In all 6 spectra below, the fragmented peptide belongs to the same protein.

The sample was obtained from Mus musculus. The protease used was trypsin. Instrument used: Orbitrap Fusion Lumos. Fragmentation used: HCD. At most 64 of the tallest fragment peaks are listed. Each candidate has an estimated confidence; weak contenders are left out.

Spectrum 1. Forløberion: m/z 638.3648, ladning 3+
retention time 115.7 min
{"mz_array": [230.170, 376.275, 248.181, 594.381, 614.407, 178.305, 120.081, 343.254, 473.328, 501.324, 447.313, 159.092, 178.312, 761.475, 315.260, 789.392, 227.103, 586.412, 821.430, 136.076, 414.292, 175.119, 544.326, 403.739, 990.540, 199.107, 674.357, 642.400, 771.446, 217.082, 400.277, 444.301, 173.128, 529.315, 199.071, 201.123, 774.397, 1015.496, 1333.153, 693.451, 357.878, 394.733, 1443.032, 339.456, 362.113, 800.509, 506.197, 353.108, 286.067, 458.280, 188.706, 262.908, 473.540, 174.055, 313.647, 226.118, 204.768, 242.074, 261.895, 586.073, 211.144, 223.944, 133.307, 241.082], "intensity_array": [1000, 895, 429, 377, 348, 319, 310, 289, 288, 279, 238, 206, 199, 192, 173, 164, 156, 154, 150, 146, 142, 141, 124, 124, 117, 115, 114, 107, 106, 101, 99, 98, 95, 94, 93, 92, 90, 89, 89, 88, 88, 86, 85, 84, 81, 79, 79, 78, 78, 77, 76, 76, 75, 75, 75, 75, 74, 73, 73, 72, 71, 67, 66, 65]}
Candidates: {"(+229.16)-ITGIFNDETVFAK(+229.16)": "99%"}
Annotated peaks:
F immonium	120.081
whole tag	230.170
a1	315.260
b1	343.254
y1	376.275
b2	444.301
y2	447.313
a3	473.328
b3	501.324
a4	586.412
y3	594.381
b4	614.407
y4	693.451
b5	761.475
b7	990.540

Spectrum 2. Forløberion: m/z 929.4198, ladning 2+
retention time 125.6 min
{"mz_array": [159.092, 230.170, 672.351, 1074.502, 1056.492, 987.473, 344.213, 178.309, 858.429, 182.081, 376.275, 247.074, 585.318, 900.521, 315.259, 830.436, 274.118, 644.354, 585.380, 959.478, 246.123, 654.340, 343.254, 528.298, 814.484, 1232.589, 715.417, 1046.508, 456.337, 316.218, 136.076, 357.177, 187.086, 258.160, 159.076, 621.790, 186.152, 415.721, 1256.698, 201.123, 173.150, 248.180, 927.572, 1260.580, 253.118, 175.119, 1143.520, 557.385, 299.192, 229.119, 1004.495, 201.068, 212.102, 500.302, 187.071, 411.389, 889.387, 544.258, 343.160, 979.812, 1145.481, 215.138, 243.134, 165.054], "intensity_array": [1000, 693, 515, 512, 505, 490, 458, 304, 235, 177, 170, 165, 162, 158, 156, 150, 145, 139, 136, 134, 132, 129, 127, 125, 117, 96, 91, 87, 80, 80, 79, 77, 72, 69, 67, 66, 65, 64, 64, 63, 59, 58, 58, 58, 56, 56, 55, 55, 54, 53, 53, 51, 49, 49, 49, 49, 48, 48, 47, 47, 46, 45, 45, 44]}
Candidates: {"(+229.16)-NPSGSWESWVMDAY": "99%"}
Annotated peaks:
Y immonium	136.076
internal DA-CO	159.076
W immonium	159.092
y1	182.081
internal DA	187.071
whole tag	230.170
internal SW-CO	246.123
internal MD	247.074
y2	253.118
internal SW	274.118
a1	316.218
b1	344.213
a3	500.302
b3	528.298
b4	585.318
a5	644.354
b5-H2O	654.340
b5	672.351
a6	830.436
b6	858.429
a7	959.478
b7	987.473
a8	1046.508
b8-H2O	1056.492
b8	1074.502
a9	1232.589
b9	1260.580

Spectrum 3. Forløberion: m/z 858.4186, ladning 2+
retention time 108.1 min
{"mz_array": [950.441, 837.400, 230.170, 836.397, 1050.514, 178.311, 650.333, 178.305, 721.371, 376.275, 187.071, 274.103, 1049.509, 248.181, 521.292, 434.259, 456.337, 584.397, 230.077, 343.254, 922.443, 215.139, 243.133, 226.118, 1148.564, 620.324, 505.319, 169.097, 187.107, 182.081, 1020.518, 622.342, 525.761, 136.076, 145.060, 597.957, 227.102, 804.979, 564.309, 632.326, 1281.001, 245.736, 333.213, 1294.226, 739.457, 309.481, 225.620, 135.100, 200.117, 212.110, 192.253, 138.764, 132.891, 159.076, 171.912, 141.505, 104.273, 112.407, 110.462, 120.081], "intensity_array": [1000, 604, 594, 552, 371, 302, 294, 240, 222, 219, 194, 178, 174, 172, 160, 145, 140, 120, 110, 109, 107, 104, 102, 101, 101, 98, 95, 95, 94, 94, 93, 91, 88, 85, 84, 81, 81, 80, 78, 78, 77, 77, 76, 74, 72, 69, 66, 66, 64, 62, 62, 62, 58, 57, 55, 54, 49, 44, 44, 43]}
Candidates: {"(+229.16)-GFSEADNVVSGELY": "99%"}
Annotated peaks:
F immonium	120.081
Y immonium	136.076
y1	182.081
whole tag	230.170
internal SGE	274.103
b2	434.259
b3	521.292
a4	622.342
b4-H2O	632.326
b4	650.333
b5	721.371
b6	836.397
a7	922.443
b7	950.441
b8	1049.509

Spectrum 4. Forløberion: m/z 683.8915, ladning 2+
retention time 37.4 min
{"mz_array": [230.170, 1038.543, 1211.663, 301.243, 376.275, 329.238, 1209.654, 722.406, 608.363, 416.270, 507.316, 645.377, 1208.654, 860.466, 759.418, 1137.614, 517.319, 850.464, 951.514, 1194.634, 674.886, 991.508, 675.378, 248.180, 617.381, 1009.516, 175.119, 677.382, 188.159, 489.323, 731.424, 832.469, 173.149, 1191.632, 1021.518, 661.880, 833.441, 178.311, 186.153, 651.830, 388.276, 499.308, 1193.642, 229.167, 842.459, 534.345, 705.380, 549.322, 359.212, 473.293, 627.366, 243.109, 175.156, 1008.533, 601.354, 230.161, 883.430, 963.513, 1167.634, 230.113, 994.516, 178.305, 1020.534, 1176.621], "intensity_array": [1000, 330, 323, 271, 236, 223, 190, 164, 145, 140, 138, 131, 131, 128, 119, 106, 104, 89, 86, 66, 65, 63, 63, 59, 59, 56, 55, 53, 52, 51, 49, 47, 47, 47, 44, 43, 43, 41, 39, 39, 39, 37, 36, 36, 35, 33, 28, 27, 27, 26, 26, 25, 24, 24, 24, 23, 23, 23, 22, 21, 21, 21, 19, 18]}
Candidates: {"(+229.16)-VSTQNTMK(+229.16)": "99%"}
Annotated peaks:
internal TQ	230.113
whole tag	230.170
internal QN	243.109
a1	301.243
b1	329.238
y1	376.275
a2	388.276
b2	416.270
a3	489.323
b3-H2O	499.308
y2	507.316
b3	517.319
y3	608.363
a4	617.381
b4-H2O	627.366
b4	645.377
parent-H2O²⁺	674.886
parent-NH3²⁺	675.378
y4-NH3	705.380
y4	722.406
a5	731.424
b5	759.418
a6	832.469
y5-NH3	833.441
b6-H2O	842.459
y5	850.464
b6	860.466
y6	951.514
a7	963.513
b7	991.508
y7-H2O	1020.534
y7-NH3	1021.518
y7	1038.543

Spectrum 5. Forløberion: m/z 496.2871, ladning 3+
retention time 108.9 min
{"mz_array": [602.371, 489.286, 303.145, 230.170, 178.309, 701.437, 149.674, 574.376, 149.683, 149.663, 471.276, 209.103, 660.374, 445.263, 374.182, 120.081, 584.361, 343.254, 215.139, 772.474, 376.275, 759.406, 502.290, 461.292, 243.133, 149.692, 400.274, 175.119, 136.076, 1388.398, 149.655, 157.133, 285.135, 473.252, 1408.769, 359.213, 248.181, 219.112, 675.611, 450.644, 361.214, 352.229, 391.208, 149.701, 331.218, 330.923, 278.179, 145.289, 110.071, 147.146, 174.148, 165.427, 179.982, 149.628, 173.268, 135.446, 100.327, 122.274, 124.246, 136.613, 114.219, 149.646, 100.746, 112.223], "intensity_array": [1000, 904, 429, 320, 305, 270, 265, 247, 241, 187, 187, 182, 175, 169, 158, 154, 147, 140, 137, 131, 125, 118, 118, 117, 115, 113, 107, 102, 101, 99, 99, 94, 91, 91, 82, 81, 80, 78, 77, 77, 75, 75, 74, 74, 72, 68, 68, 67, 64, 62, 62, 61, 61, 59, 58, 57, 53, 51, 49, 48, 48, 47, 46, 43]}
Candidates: {"(+229.16)-TGTIVALEVAHF": "99%"}
Annotated peaks:
H immonium	110.071
F immonium	120.081
internal AH	209.103
internal TI	215.139
whole tag	230.170
internal LE	243.133
y2-H2O	285.135
y2	303.145
b1	331.218
y3	374.182
a3	461.292
b3-H2O	471.276
y4	473.252
b3	489.286
a4	574.376
b4-H2O	584.361
b4	602.371
b5	701.437
b6	772.474

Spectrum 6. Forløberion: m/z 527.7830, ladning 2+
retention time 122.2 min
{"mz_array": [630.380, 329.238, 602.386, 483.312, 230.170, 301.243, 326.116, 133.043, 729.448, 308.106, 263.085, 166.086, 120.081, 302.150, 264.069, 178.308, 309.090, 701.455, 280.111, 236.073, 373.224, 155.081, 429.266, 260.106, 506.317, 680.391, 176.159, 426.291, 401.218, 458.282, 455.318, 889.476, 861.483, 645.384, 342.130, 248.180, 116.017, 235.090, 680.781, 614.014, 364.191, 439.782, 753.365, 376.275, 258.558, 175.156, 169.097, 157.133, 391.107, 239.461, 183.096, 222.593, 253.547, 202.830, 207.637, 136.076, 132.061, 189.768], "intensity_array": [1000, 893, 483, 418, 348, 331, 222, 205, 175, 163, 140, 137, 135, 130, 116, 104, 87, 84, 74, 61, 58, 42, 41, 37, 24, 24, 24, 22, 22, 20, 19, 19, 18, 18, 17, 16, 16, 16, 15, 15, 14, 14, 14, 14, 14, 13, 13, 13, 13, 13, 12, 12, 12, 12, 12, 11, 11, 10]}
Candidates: {"(+229.16)-VPGFVC(+57.02)F": "98%"}
Annotated peaks:
F immonium	120.081
C(cam) immonium	133.043
internal PG	155.081
y1	166.086
whole tag	230.170
internal VC(+57.02)	260.106
a1	301.243
internal PGF	302.150
y2-H2O	308.106
y2	326.116
b1	329.238
internal PGFV	401.218
b2	426.291
a3	455.318
b3	483.312
a4	602.386
b4	630.380
a5	701.455
b5	729.448
a6	861.483
b6	889.476

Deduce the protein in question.
Xanthine dehydrogenase/oxidase (Xdh, Q00519).

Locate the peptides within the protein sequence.
VPGFVCF (631-637), ITGIFNDETVFAK (648-660), GFSEADNVVSGELY (725-738), VSTQNTMK (767-774), TGTIVALEVAHF (856-867), NPSGSWESWVMDAY (1111-1124).

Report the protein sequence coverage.
Residue count: 68 covered of 1335 total (5%).